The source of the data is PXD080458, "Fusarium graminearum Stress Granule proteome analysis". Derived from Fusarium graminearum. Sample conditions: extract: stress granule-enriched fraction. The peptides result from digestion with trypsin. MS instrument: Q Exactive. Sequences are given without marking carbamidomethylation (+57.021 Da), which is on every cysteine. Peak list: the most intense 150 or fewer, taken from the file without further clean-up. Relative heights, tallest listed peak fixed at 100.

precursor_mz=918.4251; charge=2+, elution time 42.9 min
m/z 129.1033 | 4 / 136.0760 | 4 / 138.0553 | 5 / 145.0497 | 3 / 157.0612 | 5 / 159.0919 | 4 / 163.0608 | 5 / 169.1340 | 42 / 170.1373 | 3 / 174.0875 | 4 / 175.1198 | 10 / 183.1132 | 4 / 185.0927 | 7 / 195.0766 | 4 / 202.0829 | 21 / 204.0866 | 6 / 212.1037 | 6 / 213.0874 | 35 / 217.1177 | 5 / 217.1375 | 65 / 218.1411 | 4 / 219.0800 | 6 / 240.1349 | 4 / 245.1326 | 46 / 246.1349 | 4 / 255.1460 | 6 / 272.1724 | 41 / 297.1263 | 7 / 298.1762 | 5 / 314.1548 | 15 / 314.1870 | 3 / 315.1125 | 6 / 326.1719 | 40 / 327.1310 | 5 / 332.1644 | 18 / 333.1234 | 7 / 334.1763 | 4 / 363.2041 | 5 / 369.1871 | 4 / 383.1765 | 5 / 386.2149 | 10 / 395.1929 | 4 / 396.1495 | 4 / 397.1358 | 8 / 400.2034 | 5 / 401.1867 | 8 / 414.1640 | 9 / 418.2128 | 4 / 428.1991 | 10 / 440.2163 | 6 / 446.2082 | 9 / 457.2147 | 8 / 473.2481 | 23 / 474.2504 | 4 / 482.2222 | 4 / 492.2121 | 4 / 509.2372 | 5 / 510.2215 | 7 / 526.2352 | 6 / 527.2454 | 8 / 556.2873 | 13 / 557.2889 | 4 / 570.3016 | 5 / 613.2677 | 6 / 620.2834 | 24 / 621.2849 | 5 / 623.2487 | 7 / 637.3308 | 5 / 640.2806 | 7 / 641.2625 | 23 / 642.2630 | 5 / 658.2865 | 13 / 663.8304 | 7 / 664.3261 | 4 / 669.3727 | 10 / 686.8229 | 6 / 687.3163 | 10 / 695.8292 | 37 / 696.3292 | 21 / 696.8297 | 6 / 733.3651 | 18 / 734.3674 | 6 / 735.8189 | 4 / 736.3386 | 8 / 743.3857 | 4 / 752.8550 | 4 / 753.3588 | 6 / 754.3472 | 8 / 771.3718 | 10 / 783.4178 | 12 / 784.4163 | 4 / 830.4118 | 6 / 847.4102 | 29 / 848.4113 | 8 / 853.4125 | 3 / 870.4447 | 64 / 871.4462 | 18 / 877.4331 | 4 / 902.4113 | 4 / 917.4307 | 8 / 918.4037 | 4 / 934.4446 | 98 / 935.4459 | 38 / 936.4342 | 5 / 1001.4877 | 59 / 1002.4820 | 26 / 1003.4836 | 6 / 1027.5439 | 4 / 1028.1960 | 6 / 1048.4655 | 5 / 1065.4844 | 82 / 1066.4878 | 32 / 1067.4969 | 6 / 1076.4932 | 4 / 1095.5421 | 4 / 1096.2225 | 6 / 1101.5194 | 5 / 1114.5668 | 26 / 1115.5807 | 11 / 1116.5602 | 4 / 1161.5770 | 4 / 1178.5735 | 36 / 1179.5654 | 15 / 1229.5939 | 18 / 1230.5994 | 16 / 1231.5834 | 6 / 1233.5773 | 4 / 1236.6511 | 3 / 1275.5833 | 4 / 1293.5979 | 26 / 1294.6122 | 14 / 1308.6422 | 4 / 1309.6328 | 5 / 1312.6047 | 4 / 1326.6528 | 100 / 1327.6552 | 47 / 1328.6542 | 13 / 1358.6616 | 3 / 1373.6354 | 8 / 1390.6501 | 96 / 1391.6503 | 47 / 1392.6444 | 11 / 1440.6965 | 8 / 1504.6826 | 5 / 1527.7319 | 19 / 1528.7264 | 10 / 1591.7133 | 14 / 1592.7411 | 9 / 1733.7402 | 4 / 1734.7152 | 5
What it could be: {"LMSNPDLMSNLM[Oxidation]SNPR": 0.99}
Chemical formula: C74H126N22O26S3; Theoretical neutral mass: 1834.8376 Da; Explained intensity: 80%; Bonds covered: 14 of 15; Order not shown by the fragments: L1-M2
Peaks accounted for: 174.09 = int(SN-CO); 175.12 = y1+; 185.09 = int(PD-CO); 202.08 = int(SN); 212.10 = int(NP); 213.09 = int(PD); 217.14 = a2+; 218.14 = a2+ M+1; 219.08 = int(MS); 245.13 = b2+; 246.13 = b2+ M+1; 255.15 = y2-NH3+; 272.17 = y2+; 314.15 = b3-H2O+; 315.11 = int(MSN-H2O); 326.17 = int(PDL); 327.13 = int(NPD); 332.16 = b3+; 333.12 = int(MSN); 369.19 = y3-NH3+; 386.21 = y3+; 414.16 = int(SNPD); 418.21 = a4+; 428.20 = b4-H2O+; 440.22 = int(NPDL); 446.21 = b4+; 457.21 = int(PDLM); 473.25 = y4+; 474.25 = y4+ M+1; 526.24 = b5-NH3+; 556.29 = y5-CH4SO+; 557.29 = y5-CH4SO+ M+1; 620.28 = y5+; 621.28 = y5+ M+1; 640.28 = b6-H2O+; 641.26 = b6-NH3+; 642.26 = b6-NH3+ M+1; 658.29 = b6+; 663.83 = y12-CH4SO++; 664.33 = y12-CH4SO++ M+1; 669.37 = y6-CH4SO+; 686.82 = y12-H2O++; 687.32 = y12-NH3++; 695.83 = y12++; 696.33 = y12++ M+1; 696.83 = y12++ M+2; 733.37 = y6+; 734.37 = y6+ M+1; 752.86 = y13++; 753.36 = b7-H2O+; 754.35 = b7-NH3+; 771.37 = b7+; 783.42 = y7-CH4SO+; 784.42 = y7-CH4SO+ M+1; 847.41 = y7+; 848.41 = y7+ M+1; 870.44 = y8-CH4SO+; 871.45 = y8-CH4SO+ M+1; 902.41 = b8+; 934.44 = y8+; 935.45 = y8+ M+1; 1001.49 = y9-CH4SO+; 1048.47 = y9-NH3+; 1065.48 = y9+; 1066.49 = y9+ M+1; 1067.50 = y9+ M+2; 1114.57 = y10-CH4SO+; 1178.57 = y10+; 1229.59 = y11-CH4SO+; 1230.60 = y11-CH4SO+ M+1; 1275.58 = y11-H2O+; 1293.60 = y11+; 1294.61 = y11+ M+1; 1326.65 = y12-CH4SO+; 1327.66 = y12-CH4SO+ M+1; 1328.65 = y12-CH4SO+ M+2; 1390.65 = y12+; 1391.65 = y12+ M+1; 1392.64 = y12+ M+2; 1440.70 = y13-CH4SO+; 1504.68 = y13+; 1527.73 = y14-CH4SO+; 1528.73 = y14-CH4SO+ M+1; 1591.71 = y14+